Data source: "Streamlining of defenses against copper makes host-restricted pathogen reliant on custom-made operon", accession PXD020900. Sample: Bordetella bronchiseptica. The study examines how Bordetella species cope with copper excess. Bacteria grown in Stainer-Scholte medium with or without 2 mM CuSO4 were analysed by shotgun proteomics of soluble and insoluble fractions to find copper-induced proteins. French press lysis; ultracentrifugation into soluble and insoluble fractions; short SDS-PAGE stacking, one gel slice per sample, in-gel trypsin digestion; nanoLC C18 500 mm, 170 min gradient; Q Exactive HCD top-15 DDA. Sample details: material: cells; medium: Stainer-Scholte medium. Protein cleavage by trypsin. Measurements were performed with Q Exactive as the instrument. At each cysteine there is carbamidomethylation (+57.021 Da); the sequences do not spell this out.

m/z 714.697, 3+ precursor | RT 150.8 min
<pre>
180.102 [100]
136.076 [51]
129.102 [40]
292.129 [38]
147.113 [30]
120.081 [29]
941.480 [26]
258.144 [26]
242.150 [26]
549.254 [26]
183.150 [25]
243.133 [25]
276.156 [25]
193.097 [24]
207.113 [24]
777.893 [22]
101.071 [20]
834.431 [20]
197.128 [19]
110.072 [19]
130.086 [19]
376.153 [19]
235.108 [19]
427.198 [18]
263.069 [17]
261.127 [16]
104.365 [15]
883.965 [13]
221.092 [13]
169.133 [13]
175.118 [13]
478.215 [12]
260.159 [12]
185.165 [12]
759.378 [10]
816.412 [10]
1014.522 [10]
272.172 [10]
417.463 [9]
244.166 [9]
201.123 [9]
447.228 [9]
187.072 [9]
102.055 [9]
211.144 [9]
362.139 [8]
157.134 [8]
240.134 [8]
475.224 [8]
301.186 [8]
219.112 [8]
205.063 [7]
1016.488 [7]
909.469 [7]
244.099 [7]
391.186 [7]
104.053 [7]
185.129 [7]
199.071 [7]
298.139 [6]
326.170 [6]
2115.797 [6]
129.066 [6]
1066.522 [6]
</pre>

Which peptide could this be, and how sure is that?
IM[Oxidation]DVLGRPIDEAGPIASDEK
Match probability: 99%

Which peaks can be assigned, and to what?
147.113 y1, 276.156 y2, 391.186 y3, 478.215 y4, 549.254 y5, 759.378 y7, 816.412 y8, 1016.488 y10, 777.893 y15++, 834.431 y16++, 883.965 y17++, 941.480 y18++, 261.127 b2, 376.153 b3, 475.224 b4, 129.102 y1-H2O, 130.086 y1-NH3, 258.144 y2-H2O, 197.128 b2-CH4SO, 447.228 a4, 326.170 internal-PID, 362.139 internal-M[Oxidation]DV, 102.055 imm(E), 104.053 imm(M)

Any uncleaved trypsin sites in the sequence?
No site was missed.

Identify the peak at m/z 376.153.
The ion observed at m/z 376.153 is b3. It represents the first 3 residues (IMD), charge 1+.

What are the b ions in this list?
b2, b3 and b4.